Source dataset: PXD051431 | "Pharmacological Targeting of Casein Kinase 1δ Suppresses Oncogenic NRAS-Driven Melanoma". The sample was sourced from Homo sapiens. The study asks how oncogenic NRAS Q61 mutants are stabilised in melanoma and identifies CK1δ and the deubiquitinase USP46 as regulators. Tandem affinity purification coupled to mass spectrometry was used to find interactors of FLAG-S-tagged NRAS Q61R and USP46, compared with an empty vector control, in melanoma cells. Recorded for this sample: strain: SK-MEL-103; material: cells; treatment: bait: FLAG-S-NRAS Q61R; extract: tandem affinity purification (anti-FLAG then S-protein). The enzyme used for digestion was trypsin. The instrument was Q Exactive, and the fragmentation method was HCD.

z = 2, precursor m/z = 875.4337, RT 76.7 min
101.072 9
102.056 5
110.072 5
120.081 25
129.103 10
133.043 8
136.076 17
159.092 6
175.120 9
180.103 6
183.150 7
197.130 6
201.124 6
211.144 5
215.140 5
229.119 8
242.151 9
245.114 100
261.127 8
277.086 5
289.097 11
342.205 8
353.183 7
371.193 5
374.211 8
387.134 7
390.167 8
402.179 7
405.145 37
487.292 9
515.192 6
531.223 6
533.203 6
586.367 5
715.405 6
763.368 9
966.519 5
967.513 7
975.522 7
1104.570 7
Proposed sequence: LM[Oxidation]EPIYLVEIQC[Carbamidomethyl]PE
Posterior probability: 99%
Not ruled out: none close
Chemical formula: C78H124N16O25S2
Theoretical neutral mass: 1748.8365 Da
Precursor error: +9.3 ppm
Explained intensity: 81%
Bond coverage: 8 of 13
Source protein: Elongation factor 2 (EEF2, P13639)
Protein positions: 740-753
Interpreted peaks: y2 at 245.11, y3 at 405.15, imm. Y at 136.08, internal QC[Carbamidomethyl] at 289.10, b6 at 763.37, imm. Q at 101.07, internal PIYL at 487.29, internal IQ at 242.15, b2 at 261.13, internal PIY at 374.21, internal VE at 229.12, b3 at 390.17, imm. C(cam) at 133.04, internal LVE at 342.21, y3-H2O at 387.13, internal PI-CO at 183.15, b8 at 975.52, internal IQC[Carbamidomethyl] at 402.18, internal EIQ-H2O at 353.18, b9 at 1104.57, internal VE-CO at 201.12, internal PIYLVE at 715.41, internal EIQC[Carbamidomethyl] at 531.22, y4-H2O at 515.19, y4 at 533.20, b2-CH4SO at 197.13, internal EIQ at 371.19, internal M[Oxidation]E at 277.09, internal PI at 211.14, imm. E at 102.06